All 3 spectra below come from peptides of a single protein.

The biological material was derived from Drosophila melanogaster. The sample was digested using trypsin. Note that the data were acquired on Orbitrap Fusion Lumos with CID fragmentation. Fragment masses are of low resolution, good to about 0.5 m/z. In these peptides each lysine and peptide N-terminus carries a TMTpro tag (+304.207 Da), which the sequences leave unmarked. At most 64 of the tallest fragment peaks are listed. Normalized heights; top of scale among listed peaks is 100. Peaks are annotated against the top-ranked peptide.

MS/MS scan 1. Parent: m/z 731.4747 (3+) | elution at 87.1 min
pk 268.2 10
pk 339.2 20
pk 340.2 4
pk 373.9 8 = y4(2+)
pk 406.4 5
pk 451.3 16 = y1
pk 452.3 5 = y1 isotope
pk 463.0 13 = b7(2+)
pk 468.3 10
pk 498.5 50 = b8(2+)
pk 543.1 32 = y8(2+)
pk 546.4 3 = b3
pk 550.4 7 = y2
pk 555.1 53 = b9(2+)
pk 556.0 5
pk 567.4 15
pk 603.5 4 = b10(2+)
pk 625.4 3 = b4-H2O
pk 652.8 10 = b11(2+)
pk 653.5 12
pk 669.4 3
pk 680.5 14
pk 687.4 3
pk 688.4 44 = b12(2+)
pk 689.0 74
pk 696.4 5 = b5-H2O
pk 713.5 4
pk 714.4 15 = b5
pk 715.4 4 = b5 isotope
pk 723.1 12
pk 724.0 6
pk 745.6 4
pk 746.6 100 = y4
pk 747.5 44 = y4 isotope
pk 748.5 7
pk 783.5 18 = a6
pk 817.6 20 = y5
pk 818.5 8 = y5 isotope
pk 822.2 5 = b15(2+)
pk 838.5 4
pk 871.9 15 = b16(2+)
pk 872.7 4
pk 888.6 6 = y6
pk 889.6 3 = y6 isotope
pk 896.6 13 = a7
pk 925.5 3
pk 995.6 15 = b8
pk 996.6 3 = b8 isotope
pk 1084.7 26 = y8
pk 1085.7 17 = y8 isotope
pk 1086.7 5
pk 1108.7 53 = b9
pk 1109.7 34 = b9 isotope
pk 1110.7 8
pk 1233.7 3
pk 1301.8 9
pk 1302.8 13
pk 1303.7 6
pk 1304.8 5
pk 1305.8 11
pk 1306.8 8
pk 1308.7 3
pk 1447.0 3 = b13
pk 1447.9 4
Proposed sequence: AVAPAPLALPVAAPVVK (99%)

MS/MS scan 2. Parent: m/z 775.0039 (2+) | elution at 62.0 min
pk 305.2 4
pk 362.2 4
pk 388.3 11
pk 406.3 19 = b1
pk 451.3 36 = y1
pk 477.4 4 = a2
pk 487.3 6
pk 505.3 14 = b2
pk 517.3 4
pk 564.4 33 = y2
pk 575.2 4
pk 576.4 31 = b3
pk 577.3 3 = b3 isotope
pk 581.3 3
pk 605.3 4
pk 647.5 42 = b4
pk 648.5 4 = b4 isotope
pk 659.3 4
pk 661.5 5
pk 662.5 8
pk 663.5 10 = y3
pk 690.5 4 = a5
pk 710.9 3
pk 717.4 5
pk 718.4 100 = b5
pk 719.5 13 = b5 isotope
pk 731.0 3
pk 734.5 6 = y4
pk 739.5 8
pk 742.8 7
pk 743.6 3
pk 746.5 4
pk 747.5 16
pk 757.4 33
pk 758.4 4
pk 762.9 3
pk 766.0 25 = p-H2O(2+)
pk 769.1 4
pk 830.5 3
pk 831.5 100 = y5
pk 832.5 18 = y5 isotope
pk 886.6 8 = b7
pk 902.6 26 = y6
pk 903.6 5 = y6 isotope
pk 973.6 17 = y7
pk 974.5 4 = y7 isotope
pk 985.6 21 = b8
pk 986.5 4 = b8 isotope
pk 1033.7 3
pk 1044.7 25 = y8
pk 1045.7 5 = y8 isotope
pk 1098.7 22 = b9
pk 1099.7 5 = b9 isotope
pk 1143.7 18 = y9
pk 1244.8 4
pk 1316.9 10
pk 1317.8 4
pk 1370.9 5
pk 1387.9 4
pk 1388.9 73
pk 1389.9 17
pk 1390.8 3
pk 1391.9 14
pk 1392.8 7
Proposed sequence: TVAAAPAVLK (99%)

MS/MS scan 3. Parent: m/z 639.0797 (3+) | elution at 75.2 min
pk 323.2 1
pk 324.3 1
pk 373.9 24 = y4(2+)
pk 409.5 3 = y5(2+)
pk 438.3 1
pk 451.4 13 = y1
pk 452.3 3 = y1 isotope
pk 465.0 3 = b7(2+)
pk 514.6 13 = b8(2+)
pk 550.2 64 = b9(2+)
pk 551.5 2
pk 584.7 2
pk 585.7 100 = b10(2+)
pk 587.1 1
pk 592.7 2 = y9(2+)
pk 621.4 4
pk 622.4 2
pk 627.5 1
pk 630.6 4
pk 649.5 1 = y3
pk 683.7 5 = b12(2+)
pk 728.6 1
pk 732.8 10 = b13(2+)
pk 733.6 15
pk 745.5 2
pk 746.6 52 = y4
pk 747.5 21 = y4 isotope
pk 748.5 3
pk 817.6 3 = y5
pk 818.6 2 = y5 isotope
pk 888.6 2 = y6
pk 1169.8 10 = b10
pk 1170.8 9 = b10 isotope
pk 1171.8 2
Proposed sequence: TLAAAPVVAAPVVK (99%)

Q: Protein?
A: Cuticular protein 31A (Cpr31A, Q8IPD5).

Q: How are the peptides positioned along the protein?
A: AVAPAPLALPVAAPVVK (85-101), TLAAAPVVAAPVVK (102-115), TVAAAPAVLK (116-125).

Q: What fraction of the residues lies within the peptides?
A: In residues: 41 of 340, or 12%.